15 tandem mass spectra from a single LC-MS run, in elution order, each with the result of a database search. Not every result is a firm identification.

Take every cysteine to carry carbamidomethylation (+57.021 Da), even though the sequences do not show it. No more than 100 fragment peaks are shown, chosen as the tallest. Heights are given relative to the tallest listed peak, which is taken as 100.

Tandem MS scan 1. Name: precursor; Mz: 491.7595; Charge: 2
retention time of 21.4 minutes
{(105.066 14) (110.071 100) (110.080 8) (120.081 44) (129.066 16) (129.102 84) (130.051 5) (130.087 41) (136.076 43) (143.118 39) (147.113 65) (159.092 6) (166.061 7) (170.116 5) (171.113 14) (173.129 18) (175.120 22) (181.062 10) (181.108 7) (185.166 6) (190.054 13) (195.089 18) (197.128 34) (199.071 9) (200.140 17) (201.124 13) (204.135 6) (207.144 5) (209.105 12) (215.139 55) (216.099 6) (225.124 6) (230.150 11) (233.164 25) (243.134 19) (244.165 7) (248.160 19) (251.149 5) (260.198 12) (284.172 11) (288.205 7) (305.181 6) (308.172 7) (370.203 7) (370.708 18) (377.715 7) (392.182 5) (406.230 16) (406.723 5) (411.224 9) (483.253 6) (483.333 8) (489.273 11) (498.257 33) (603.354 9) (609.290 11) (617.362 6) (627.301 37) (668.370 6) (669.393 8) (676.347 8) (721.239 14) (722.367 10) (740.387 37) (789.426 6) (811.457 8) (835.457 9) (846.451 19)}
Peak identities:
| m/z | ion |
|---|---|
| 147.11 | y1 +K |
| 248.16 | y2 +T |
| 411.22 | y3 +Y |
| 498.26 | y4 +S |
| 627.30 | y5 +E |
| 740.39 | y6 +L |
| 243.13 | b2 +EI |
| 129.10 | y1-18 |
| 130.09 | y1-17 |
| 230.15 | y2-18 |
| 609.29 | y5-18 |
| 722.37 | y6-18 |
| 835.46 | y7-18 |
| 225.12 | b2-18 |
| 215.14 | a2 |
| 483.25 | precursor-17^2 |
| 136.08 | imm. Y |
Best match: EILESYTK (near certain, 99%)
Precursor mass error: +2.6 ppm; Intensity explained: 42%

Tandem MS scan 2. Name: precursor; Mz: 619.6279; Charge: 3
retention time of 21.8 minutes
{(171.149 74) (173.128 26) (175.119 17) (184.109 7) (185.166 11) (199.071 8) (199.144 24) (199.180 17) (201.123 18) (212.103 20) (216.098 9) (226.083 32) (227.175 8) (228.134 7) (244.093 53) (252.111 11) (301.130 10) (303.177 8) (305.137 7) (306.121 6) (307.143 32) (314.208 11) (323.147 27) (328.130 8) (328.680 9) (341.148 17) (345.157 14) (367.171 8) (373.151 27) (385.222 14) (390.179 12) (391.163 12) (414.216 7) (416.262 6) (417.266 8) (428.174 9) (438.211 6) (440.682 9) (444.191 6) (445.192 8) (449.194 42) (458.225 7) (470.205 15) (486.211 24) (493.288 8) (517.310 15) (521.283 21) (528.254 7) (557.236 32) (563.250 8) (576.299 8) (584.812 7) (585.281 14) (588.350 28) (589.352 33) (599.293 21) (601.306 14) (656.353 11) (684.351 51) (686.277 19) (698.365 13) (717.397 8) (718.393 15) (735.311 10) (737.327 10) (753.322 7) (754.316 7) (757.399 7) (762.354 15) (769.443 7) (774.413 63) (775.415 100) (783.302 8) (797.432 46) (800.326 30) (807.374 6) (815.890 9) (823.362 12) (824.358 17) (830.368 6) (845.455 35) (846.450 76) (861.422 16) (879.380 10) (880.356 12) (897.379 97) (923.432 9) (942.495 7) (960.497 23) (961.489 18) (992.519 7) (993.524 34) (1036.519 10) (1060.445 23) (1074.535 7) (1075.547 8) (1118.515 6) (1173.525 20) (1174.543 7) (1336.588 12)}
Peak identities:
| m/z | ion |
|---|---|
| 307.14 | y2 +CK |
| 470.21 | y3 +Y |
| 557.24 | y4 +S |
| 686.28 | y5 +E |
| 800.33 | y6 +N |
| 897.38 | y7 +P |
| 449.19 | y7^2 |
| 1060.45 | y8 +Y |
| 1173.53 | y9 +I |
| 1336.59 | y10 +Y |
| 737.33 | y11^2 +H |
| 199.14 | b2 +VV |
| 521.28 | b5 +ANH |
| 684.35 | b6 +Y |
| 797.43 | b7 +I |
| 960.50 | b8 +Y |
| 783.30 | y6-17 |
| 880.36 | y7-17 |
| 440.68 | y7-17^2 |
| 171.15 | a2 |
| 493.29 | a5 |
| 656.35 | a6 |
| 323.15 | internal ANH |
| 341.15 | internal PNE |
| 414.22 | internal HYI |
| 486.21 | internal ANHY |
| 528.25 | internal NHYI |
Best match: VVANHYIYPNESYCK (near certain, 99%)
Precursor mass error: +3.0 ppm; Intensity explained: 38%
Probable second peptide in the scan: ENFAGEATLQR (2+, m/z 618.31): y1 175.12, b2 244.09, y2 303.18, b3 391.16, y3 416.26, y4 517.31, y5 588.35, y7 774.41, y9 992.52

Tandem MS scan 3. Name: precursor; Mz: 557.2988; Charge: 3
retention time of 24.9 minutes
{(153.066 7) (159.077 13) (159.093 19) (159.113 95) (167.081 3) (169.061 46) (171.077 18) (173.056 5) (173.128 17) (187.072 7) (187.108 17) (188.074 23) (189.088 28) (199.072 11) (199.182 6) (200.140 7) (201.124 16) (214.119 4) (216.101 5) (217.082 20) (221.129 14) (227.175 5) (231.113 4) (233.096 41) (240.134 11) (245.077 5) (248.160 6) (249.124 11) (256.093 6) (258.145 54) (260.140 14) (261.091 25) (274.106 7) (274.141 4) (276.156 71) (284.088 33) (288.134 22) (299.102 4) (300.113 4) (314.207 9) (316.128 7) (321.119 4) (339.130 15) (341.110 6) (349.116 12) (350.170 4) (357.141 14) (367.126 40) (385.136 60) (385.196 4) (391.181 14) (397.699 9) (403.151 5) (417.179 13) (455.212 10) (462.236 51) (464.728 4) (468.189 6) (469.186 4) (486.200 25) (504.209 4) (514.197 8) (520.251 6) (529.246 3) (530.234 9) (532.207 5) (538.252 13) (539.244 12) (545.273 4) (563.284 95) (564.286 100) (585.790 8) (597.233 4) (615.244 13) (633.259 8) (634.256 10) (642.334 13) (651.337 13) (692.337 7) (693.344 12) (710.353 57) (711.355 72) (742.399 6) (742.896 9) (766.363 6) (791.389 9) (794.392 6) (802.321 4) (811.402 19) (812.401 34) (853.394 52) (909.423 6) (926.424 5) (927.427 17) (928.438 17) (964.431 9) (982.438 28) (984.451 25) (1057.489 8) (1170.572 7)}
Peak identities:
| m/z | ion |
|---|---|
| 248.16 | y2 +TK |
| 791.39 | y7 |
| 928.44 | y8 +H |
| 464.73 | y8^2 |
| 1057.49 | y9 +E |
| 529.25 | y9^2 |
| 1170.57 | y10 +L |
| 585.79 | y10^2 |
| 642.33 | y11^2 +I |
| 187.11 | b2 +SV |
| 274.14 | b3 +S |
| 159.11 | a2 |
Best match: SVSIILEHSENVNTK (very likely, 90%)
Precursor mass error: +3.8 ppm; Intensity explained: 11%
Probable second peptide in the scan: EGDTFTWEK (2+, m/z 556.75): b2 187.07, y2 276.16, y3 462.24, y4 563.28, y5 710.35, y6 811.40, y7 926.42

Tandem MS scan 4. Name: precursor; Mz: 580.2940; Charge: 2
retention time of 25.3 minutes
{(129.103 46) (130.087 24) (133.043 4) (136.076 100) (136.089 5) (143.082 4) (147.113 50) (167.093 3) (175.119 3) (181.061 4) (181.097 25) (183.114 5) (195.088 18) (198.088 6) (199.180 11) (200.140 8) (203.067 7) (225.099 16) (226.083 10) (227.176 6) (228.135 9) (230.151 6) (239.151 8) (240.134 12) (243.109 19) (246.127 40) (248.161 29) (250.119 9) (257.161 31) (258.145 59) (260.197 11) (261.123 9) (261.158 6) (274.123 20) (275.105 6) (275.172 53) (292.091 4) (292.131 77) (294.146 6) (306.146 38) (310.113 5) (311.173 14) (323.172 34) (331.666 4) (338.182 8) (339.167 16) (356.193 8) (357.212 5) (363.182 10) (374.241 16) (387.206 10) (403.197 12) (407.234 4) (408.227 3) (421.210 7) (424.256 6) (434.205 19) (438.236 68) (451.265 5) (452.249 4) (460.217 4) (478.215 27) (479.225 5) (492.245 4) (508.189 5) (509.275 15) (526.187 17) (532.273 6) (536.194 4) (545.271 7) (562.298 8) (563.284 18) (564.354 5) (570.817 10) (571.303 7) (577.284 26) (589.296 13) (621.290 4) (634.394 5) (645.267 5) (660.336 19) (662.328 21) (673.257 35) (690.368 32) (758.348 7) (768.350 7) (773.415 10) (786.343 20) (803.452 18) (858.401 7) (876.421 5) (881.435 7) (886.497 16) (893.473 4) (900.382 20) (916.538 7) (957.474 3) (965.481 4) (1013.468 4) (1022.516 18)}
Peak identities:
| m/z | ion |
|---|---|
| 147.11 | y1 +K |
| 260.20 | y2 +L |
| 374.24 | y3 +N |
| 634.39 | y5 +FI |
| 1022.52 | y9 |
| 195.09 | b2 +HG |
| 310.11 | b3 +D |
| 526.19 | b5 +TD |
| 673.26 | b6 +F |
| 786.34 | b7 +I |
| 900.38 | b8 +N |
| 1013.47 | b9 +L |
| 129.10 | y1-18 |
| 130.09 | y1-17 |
| 357.21 | y3-17 |
| 167.09 | a2 |
| 645.27 | a6 |
| 758.35 | a7 |
Best match: HGDTDFINLK (near certain, 99%)
Precursor mass error: +5.6 ppm; Intensity explained: 20%
Probable second peptide in the scan: QNIIIVDDTK (2+, m/z 579.82): b2 243.11, y2 248.16, b3 356.19, y4 478.22, y5 577.28, y6 690.37, y7 803.45, y8 916.54

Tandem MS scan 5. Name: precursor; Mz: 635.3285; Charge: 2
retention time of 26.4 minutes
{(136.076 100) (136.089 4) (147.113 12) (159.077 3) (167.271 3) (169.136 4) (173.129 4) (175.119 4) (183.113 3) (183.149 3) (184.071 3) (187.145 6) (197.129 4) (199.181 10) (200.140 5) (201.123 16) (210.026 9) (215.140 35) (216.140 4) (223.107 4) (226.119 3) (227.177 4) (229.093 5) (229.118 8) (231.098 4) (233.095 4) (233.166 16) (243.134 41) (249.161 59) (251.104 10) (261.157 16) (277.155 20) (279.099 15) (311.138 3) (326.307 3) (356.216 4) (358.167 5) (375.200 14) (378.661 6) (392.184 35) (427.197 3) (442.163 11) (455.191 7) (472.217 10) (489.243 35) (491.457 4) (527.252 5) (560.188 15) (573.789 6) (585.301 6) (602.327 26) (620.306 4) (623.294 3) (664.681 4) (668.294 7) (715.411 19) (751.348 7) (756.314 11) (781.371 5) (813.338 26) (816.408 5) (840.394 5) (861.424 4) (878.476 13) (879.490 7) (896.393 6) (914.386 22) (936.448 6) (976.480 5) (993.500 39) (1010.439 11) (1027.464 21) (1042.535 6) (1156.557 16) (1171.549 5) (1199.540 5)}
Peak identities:
| m/z | ion |
|---|---|
| 147.11 | y1 +K |
| 261.16 | y2 +N |
| 375.20 | y3 +N |
| 489.24 | y4 +N |
| 602.33 | y5 +I |
| 715.41 | y6 +L |
| 878.48 | y7 +Y |
| 993.50 | y8 +D |
| 1156.56 | y9 +Y |
| 277.16 | b2 +IY |
| 392.18 | b3 +D |
| 472.22 | y4-17 |
| 585.30 | y5-17 |
| 976.48 | y8-17 |
| 249.16 | a2 |
| 199.18 | internal LI-28 |
| 227.18 | internal LI |
| 229.09 | internal NN |
| 251.10 | internal YD-28 |
| 279.10 | internal YD |
| 442.16 | internal YDY |
| 136.08 | imm. Y |
Best match: IYDYLINNNK (near certain, 99%)
Precursor mass error: +1.8 ppm; Intensity explained: 53%

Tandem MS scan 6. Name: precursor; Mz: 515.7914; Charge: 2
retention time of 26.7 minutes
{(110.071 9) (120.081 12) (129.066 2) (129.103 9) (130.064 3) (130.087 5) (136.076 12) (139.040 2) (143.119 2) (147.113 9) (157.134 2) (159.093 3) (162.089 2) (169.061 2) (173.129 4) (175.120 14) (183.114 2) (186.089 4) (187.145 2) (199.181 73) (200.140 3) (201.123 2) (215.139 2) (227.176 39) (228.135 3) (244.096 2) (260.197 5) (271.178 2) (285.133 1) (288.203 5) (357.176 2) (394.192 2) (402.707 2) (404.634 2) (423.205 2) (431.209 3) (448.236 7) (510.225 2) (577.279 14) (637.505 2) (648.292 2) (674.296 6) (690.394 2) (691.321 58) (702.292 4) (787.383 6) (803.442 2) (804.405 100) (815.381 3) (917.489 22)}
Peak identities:
| m/z | ion |
|---|---|
| 175.12 | y1 +R |
| 288.20 | y2 +L |
| 448.24 | y3 +C |
| 577.28 | y4 +E |
| 691.32 | y5 +N |
| 804.41 | y6 +I |
| 402.71 | y6^2 |
| 917.49 | y7 +L |
| 227.18 | b2 +IL |
| 271.18 | y2-17 |
| 431.21 | y3-17 |
| 674.30 | y5-17 |
| 787.38 | y6-17 |
| 394.19 | y6-17^2 |
| 199.18 | a2 |
| 200.14 | internal IN-28 |
| 228.14 | internal IN |
| 357.18 | internal INE |
Best match: ILINECLR (near certain, 99%)
Precursor mass error: +4.0 ppm; Intensity explained: 75%

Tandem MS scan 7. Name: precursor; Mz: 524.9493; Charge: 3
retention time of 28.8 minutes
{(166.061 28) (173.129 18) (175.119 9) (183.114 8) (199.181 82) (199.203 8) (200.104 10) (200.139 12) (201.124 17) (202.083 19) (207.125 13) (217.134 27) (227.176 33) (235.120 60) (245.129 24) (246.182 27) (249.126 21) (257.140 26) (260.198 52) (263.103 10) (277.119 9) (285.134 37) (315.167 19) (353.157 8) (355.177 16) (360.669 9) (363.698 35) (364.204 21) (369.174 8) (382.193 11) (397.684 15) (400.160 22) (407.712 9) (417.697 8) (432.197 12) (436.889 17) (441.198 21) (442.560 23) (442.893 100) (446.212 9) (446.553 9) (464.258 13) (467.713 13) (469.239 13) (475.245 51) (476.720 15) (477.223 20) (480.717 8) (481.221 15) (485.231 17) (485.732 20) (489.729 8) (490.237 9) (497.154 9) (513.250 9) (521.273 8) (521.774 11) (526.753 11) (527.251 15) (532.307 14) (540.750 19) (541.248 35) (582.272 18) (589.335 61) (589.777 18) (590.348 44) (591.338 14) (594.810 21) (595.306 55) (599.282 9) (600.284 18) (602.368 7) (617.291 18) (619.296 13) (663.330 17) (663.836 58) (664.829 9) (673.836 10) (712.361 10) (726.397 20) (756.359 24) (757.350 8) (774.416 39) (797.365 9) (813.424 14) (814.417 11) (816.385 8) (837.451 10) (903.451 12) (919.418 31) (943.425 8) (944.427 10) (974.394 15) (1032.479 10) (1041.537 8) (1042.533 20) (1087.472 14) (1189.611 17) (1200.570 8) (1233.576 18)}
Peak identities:
| m/z | ion |
|---|---|
| 260.20 | y2 +LK |
| 619.30 | y5 +EDD |
| 756.36 | y6 +H |
| 919.42 | y7 +Y |
| 1233.58 | y10 +SNI |
| 617.29 | y10^2 |
| 673.84 | y11^2 +I |
| 227.18 | b2 +IL |
| 664.83 | y11-18^2 |
| 199.18 | a2 |
Best match: ILISNIYHEDDLK (very likely, 90%)
Precursor mass error: +4.2 ppm; Intensity explained: 15%

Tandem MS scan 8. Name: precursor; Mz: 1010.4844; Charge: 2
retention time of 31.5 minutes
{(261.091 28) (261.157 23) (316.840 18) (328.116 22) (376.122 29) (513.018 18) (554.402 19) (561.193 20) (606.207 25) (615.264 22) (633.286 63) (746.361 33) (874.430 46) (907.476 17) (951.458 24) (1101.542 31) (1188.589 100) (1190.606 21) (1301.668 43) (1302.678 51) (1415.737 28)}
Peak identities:
| m/z | ion |
|---|---|
| 261.16 | y2 +NK |
| 633.29 | y5 +QED |
| 746.36 | y6 +I |
| 874.43 | y7 +Q |
| 1101.54 | y9 +NI |
| 1188.59 | y10 +S |
| 1301.67 | y11 +L |
| 261.09 | b2 +ME |
| 376.12 | b3 +D |
| 606.21 | b5 +TE |
| 615.26 | y5-18 |
| 1302.68 | y11 iso1 |
Best match: MEDTELLSNIQIQEDNK (near certain, 99%)
Precursor mass error: +3.8 ppm; Intensity explained: 72%

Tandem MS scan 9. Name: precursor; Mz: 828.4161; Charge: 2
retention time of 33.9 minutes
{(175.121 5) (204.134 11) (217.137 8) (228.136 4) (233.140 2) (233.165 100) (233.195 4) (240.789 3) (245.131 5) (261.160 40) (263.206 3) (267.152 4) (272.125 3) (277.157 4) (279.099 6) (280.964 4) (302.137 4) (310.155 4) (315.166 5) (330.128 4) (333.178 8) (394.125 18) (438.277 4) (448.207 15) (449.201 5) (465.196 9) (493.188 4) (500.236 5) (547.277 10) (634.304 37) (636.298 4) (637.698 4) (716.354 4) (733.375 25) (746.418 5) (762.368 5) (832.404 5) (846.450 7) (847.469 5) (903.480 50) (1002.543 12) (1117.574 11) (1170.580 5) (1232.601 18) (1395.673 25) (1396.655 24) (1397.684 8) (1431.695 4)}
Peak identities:
| m/z | ion |
|---|---|
| 204.13 | y2 +GK |
| 333.18 | y3 +E |
| 448.21 | y4 +D |
| 547.28 | y5 +V |
| 634.30 | y6 +S |
| 733.38 | y7 +V |
| 846.45 | y8 +L |
| 903.48 | y9 +G |
| 1002.54 | y10 +V |
| 1117.57 | y11 +D |
| 1232.60 | y12 +D |
| 1395.67 | y13 +Y |
| 261.16 | b2 +FI |
| 315.17 | y3-18 |
| 716.35 | y7-17 |
| 233.17 | a2 |
| 272.13 | internal DVG |
| 277.16 | internal IY |
| 279.10 | internal YD |
| 302.14 | internal SVD |
| 330.13 | internal DDV |
| 394.13 | internal YDD |
Best match: FIYDDVGLVSVDEGK (near certain, 99%)
Precursor mass error: +5.2 ppm; Intensity explained: 75%

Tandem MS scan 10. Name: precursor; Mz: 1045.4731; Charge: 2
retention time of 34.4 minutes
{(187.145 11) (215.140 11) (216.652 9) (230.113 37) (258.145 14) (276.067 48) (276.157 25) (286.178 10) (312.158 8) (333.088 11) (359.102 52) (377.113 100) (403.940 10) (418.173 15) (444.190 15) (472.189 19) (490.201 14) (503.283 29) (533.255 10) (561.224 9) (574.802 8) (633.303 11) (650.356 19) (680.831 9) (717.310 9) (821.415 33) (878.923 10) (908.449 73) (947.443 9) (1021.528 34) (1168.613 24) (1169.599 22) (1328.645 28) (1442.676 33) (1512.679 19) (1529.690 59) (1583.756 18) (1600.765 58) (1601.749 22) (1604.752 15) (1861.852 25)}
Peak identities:
| m/z | ion |
|---|---|
| 276.16 | y2 +EK |
| 503.28 | y4 +NI |
| 650.36 | y5 +F |
| 821.42 | y7 +GN |
| 908.45 | y8 +S |
| 1021.53 | y9 +L |
| 1168.61 | y10 +F |
| 1328.65 | y11 +C |
| 1442.68 | y12 +N |
| 1529.69 | y13 +S |
| 1600.77 | y14 +A |
| 276.07 | b2 +CD |
| 377.11 | b3 +T |
| 490.20 | b4 +L |
| 561.22 | b5 +A |
| 258.15 | y2-18 |
| 1512.68 | y13-17 |
| 359.10 | b3-18 |
| 472.19 | b4-18 |
| 187.15 | internal TL-28 |
| 215.14 | internal TL |
| 286.18 | internal TLA |
Best match: CDTLASNCFLSGNFNIEK (near certain, 99%)
Precursor mass error: +3.4 ppm; Intensity explained: 73%

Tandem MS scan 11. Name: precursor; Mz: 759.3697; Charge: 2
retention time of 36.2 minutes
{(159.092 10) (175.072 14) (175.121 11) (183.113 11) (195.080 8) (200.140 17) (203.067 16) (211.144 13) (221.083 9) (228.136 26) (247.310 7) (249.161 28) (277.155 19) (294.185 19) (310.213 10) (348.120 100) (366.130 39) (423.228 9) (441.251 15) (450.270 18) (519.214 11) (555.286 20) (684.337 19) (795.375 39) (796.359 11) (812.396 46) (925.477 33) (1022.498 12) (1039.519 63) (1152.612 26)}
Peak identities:
| m/z | ion |
|---|---|
| 294.19 | y2 +FK |
| 441.25 | y3 +F |
| 555.29 | y4 +N |
| 684.34 | y5 +E |
| 812.40 | y6 +Q |
| 925.48 | y7 +I |
| 1039.52 | y8 +N |
| 1152.61 | y9 +L |
| 203.07 | b2 +DS |
| 366.13 | b3 +Y |
| 277.16 | y2-17 |
| 795.38 | y6-17 |
| 1022.50 | y8-17 |
| 348.12 | b3-18 |
| 175.07 | a2 |
| 200.14 | internal LN-28 |
| 228.14 | internal LN |
Best match: DSYLNIQENFFK (near certain, 99%)
Precursor mass error: +3.3 ppm; Intensity explained: 77%

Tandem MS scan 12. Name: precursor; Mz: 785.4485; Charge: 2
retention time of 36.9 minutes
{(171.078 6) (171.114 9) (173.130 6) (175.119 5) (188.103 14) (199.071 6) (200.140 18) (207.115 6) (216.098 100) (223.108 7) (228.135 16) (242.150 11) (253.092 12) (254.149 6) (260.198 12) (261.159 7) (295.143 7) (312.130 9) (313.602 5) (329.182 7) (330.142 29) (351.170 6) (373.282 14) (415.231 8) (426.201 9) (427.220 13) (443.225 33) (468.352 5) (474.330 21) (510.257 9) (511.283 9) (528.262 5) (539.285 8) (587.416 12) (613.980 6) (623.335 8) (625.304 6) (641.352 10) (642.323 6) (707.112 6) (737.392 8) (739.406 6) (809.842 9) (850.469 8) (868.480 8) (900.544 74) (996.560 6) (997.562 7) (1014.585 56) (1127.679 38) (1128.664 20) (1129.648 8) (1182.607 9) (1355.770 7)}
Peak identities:
| m/z | ion |
|---|---|
| 260.20 | y2 +IK |
| 373.28 | y3 +I |
| 474.33 | y4 +T |
| 587.42 | y5 +I |
| 900.54 | y8 +PTD |
| 1014.59 | y9 +N |
| 1127.68 | y10 +L |
| 216.10 | b2 +NT |
| 330.14 | b3 +N |
| 443.23 | b4 +L |
| 997.56 | y9-17 |
| 199.07 | b2-17 |
| 312.13 | b3-18 |
| 426.20 | b4-17 |
| 539.29 | b5-17 |
| 188.10 | a2 |
| 415.23 | a4 |
| 200.14 | internal NL-28 |
| 228.14 | internal NL |
| 329.18 | internal TNL |
| 427.22 | internal PTDI |
| 641.35 | internal PTDITI |
Best match: NTNLLNPTDITIIK (near certain, 99%)
Precursor mass error: +3.2 ppm; Intensity explained: 68%

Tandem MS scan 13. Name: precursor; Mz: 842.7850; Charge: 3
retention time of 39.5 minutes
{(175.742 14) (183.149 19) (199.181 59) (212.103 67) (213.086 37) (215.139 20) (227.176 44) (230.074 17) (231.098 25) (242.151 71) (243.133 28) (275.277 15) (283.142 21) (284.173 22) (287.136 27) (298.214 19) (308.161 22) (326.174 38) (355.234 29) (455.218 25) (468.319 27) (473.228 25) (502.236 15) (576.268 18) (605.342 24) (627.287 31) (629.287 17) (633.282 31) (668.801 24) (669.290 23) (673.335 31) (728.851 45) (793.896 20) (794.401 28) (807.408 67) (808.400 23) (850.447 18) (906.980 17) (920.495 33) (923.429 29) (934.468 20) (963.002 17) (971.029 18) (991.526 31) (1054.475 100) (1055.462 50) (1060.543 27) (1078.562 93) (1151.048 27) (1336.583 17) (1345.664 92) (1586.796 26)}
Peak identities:
| m/z | ion |
|---|---|
| 1345.66 | y12 |
| 673.34 | y12^2 |
| 1586.80 | y14 +LQ |
| 793.90 | y14^2 |
| 850.45 | y15^2 +I |
| 906.98 | y16^2 +I |
| 971.03 | y17^2 +Q |
| 231.10 | b2 +ET |
| 473.23 | b4 +IE |
| 728.85 | y13-17^2 |
| 213.09 | b2-18 |
| 326.17 | b3-18 |
| 455.22 | b4-18 |
| 355.23 | internal IQI |
| 468.32 | internal IQII |
| 794.40 | y14^2 iso1 |
Best match: ETIEIQIILQPLSDKDNISNDK (very likely, 90%)
Precursor mass error: +4.2 ppm; Intensity explained: 30%

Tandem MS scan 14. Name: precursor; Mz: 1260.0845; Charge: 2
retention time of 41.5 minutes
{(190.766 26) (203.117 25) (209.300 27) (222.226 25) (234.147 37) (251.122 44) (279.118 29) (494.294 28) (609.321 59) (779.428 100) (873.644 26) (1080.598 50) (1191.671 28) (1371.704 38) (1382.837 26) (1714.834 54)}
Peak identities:
| m/z | ion |
|---|---|
| 234.15 | y2 +SK |
| 494.29 | y4 +FL |
| 609.32 | y5 +D |
| 779.43 | y7 +GI |
| 1080.60 | y10 +STI |
| 1371.70 | y12 +YQ |
| 1714.83 | y15 +DNN |
| 279.12 | b2 +FM |
| 251.12 | a2 |
Best match: FMYDTFDNNYQSTIGIDFLSK (very likely, 90%)
Precursor mass error: +7.2 ppm; Intensity explained: 71%

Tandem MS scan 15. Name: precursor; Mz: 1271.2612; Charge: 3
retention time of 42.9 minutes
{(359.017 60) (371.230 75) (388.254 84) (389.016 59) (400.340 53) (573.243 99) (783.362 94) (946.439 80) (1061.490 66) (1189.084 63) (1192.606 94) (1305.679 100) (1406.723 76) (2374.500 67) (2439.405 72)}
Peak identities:
| m/z | ion |
|---|---|
| 388.25 | y3 +QIK |
| 1192.61 | y10 |
| 1305.68 | y11 +I |
| 1406.72 | y12 +T |
| 573.24 | b5 |
| 783.36 | b7 +PI |
| 946.44 | b8 +Y |
| 371.23 | y3-17 |
Best match: TPMENPIYNFTSFDSNSAQNFTINNSNDFIQIK (toss-up, 60%)

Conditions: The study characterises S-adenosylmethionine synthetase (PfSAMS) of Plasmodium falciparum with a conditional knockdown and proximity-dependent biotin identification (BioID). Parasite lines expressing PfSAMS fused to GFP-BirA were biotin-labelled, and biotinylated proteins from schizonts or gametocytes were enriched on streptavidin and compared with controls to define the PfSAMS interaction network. Sample details: organism: Plasmodium falciparum; strain: NF54; extract: streptavidin pull-down of biotinylated proteins; method: nanoLC-MS/MS Orbitrap Exploris 480 DDA positive mode. Proteins were cut into peptides with trypsin. Fragmentation type: HCD.